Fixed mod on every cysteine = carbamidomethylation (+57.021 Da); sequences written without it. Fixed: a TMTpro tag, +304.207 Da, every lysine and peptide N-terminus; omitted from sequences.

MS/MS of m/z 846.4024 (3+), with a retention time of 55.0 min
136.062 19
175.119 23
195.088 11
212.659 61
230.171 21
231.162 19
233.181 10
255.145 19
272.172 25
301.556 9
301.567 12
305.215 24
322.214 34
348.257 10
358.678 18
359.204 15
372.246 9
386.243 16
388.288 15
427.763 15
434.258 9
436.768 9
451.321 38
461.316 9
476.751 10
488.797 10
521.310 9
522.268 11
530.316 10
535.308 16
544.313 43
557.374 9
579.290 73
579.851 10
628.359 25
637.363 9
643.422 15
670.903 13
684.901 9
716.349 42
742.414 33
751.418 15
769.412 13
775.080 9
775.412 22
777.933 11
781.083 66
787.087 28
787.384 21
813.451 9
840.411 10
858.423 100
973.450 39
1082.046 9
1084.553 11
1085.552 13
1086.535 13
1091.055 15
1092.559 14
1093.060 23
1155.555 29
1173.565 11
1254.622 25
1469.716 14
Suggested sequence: RIS(+79.97)QTSQVS(+79.97)IDAAHGYSPR
Confidence in the match: secure
Mods: phosphorylation on S3 and phosphorylation on S9 | Precursor error: +2.2 ppm | Explained intensity: 51% | Protein match: Ryanodine receptor 2 (Ryr2, E9Q401) | Protein positions: 2805-2823 | Measured neutral mass: 2536.185 Da | Residues the ladder does not order: I2-S9
Matched peaks: y1 175.119; internal HG 195.088; b1²⁺ 231.162; y2-NH3 255.145; y2 272.172; intact tag 305.215; b3-H3PO4²⁺ 322.214; y6²⁺ 358.678; y3 359.204; b4-H3PO4²⁺ 386.243; b5-H3PO4²⁺ 436.768; b1 461.316; b5-H2O²⁺ 476.751; y4 522.268; b7-H3PO4²⁺ 544.313; b2-NH3 557.374; y5 579.290; b3-H3PO4 643.422; y6 716.349; y7 787.384; y8 858.423; y9 973.450; y10 1086.535; y11-H3PO4 1155.555; y12-H3PO4 1254.622; y14-H3PO4 1469.716

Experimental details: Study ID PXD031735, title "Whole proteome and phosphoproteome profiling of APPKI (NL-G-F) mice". Source organism: Mus musculus. Experimental condition: material: brain. The protease used was trypsin. For these measurements the instrument was Q Exactive HF and fragmentation was done by HCD.